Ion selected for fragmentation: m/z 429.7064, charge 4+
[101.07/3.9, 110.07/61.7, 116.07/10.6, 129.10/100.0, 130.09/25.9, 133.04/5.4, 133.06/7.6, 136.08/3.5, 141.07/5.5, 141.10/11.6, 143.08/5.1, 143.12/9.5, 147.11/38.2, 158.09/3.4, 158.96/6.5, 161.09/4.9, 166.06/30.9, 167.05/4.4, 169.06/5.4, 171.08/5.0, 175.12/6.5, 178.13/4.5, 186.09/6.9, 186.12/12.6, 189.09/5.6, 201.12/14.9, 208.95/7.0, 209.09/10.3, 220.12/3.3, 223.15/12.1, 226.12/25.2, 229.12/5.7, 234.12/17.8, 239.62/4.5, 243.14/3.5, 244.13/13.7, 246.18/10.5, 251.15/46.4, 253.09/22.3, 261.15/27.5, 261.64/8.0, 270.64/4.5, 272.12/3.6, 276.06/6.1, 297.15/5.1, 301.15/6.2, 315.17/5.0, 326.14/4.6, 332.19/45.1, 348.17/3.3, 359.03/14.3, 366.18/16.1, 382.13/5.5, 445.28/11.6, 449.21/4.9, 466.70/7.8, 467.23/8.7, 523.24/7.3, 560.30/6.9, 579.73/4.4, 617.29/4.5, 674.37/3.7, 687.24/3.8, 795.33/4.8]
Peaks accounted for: y_1 +K 147.11, y_2 +N 261.15, y_3 +A 332.19, y_4 +I 445.28, y_5 +D 560.30, b_2 +IH 251.15, b_3 +D 366.18, b_4 +T 467.23, y_1-H2O 129.10, y_1-NH3 130.09, y_2-H2O 243.14, y_2-NH3 244.13, y_3-NH3 315.17, b_3-H2O 348.17, b_4-H2O 449.21, a_2 223.15, int(AN-CO) 158.09, int(AN) 186.09, int(GK) 186.12, int(DI-CO) 201.12, int(DI) 229.12, int(HD) 253.09, int(DC(cam)) 276.06, int(GKD) 301.15, Q immonium 101.07, H immonium 110.07, C(cam) immonium 133.04
Candidate peptides: {"IHDTTGKDC(cam)QDIANK": 0.99}
Formula: C69H114N22O27S; Precursor mass error: +1.2 ppm; Explained intensity: 64%; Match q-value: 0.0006; Order not shown by the fragments: I1-H2, T5-Q10

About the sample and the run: The sample comes from Rattus norvegicus. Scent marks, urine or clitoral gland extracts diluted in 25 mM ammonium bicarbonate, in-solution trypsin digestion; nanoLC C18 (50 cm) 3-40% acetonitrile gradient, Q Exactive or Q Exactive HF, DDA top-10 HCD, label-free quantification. The sample: method: nanoLC-MS/MS, data-dependent acquisition, label-free. Digestion was done with trypsin.